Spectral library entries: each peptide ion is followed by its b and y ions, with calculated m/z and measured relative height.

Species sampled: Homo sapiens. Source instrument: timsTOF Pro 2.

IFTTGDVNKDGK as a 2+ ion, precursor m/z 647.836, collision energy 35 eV
362.2074 826 = b3
561.2991 570 = y5
635.3035 403 = b6
660.3675 858 = y6
734.3719 544 = b7
832.4159 999 = y8
933.4636 858 = y9
1034.5112 410 = y10
1091.5367 506 = b10
1181.5797 480 = y11

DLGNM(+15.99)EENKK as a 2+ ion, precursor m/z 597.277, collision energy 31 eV
389.2507 470 = y3
400.1827 908 = b4
547.2181 625 = b5
647.3359 422 = y5
794.3713 652 = y6
805.3033 999 = b7
965.4357 625 = y8

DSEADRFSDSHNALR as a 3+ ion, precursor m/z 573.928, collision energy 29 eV
359.2401 558 = y3
406.7041 532 = y7^2+
473.2831 407 = y4
512.2043 746 = b9^2+
601.8049 519 = y10^2+
610.3420 300 = y5
659.3184 712 = y11^2+
694.8369 999 = y12^2+
697.3740 532 = y6
759.3582 780 = y13^2+
812.4009 347 = y7
899.4330 429 = y8
1023.4014 347 = b9
1046.5013 403 = y9
1110.4335 579 = b10

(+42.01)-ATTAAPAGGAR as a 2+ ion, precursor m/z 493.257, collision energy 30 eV
215.1026 517 = b2
387.1874 462 = b4
458.2245 273 = b5
528.2889 542 = y6
599.3260 999 = y7
670.3631 467 = y8
771.4108 373 = y9
872.4584 497 = y10

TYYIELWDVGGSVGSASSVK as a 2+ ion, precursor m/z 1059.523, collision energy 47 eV
265.1183 410 = b2
420.2453 701 = y4
428.1816 271 = b3
491.2824 370 = y5
541.2657 999 = b4
635.3359 275 = y7
670.3083 364 = b5
734.4043 344 = y8
783.3923 542 = b6
821.4363 324 = y9
878.4578 245 = y10
935.4792 506 = y11
969.4716 731 = b7
1034.5476 152 = y12
1084.4985 298 = b8
1149.5746 298 = y13
1183.5670 288 = b9
1240.5885 205 = b10
1335.6539 162 = y14
1577.7805 112 = y16
1627.7639 126 = b15
1690.8646 89 = y17

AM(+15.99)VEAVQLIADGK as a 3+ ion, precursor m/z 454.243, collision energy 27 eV
447.1908 330 = b4
457.7689 469 = y9^2+
518.2279 557 = b5
522.2902 999 = y10^2+
571.8244 961 = y11^2+
744.4250 343 = y7

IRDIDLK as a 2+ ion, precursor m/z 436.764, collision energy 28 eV
260.1969 378 = y2
270.1924 185 = b2
375.2238 141 = y3
385.2194 116 = b3
498.3035 67 = b4
603.3348 269 = y5
613.3304 999 = b5
726.4145 209 = b6
759.4359 72 = y6

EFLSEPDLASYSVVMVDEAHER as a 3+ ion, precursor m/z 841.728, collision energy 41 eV
277.1183 927 = b2
390.2024 599 = b3
441.2205 549 = y3
477.2344 747 = b4
512.2576 536 = y4
543.2559 999 = y9^2+
606.2770 252 = b5
717.8377 774 = y12^2+
756.3271 639 = y6
761.3538 607 = y13^2+
853.4143 585 = y15^2+
855.3955 360 = y7
910.9278 738 = y16^2+
931.4407 400 = b8
959.4542 531 = y17^2+
986.4360 423 = y8
1067.4915 621 = y19^2+
1085.5044 391 = y9
1124.0336 859 = y20^2+
1184.5729 369 = y10
1271.6049 320 = y11
1434.6682 351 = y12
1438.6737 175 = b13
1521.7002 90 = y13
1592.7373 369 = y14

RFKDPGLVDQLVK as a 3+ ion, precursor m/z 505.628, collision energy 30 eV
322.6794 494 = b5^2+
407.7321 530 = b7^2+
484.7924 552 = y9^2+
487.3239 266 = y4
514.7798 572 = b9^2+
542.3058 236 = y10^2+
547.2987 999 = b4
578.8091 536 = b10^2+
602.3508 283 = y5
635.3511 322 = b11^2+
701.3729 261 = b6
701.4192 813 = y6
814.4570 272 = b7
814.5033 319 = y7
871.5247 452 = y8
913.5254 214 = b8
968.5775 314 = y9
1156.6110 261 = b10

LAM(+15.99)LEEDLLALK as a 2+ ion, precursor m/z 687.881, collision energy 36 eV
260.1969 925 = y2
332.1638 999 = b3
557.4021 520 = y5
672.4291 851 = y6
801.4716 911 = y7
818.3600 648 = b7
930.5142 776 = y8
931.4441 587 = b8
1043.5983 526 = y9
1190.6337 783 = y10

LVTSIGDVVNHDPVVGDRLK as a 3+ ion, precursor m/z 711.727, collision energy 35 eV
213.1598 486 = b2
401.2395 215 = b4
442.2716 449 = y8^2+
514.3235 271 = b5
588.3464 411 = y5
625.8224 419 = b12^2+
674.3488 437 = b13^2+
674.8702 494 = y12^2+
687.4148 411 = y6
724.4044 599 = y13^2+
781.9179 347 = y14^2+
801.9279 430 = b16^2+
810.4286 999 = y15^2+
866.9706 441 = y16^2+
883.5359 679 = y8
884.5088 362 = b9
910.4867 317 = y17^2+
961.0105 954 = y18^2+
1010.5447 317 = y19^2+
1135.6106 494 = b11
1249.6648 49 = y11
1250.6376 309 = b12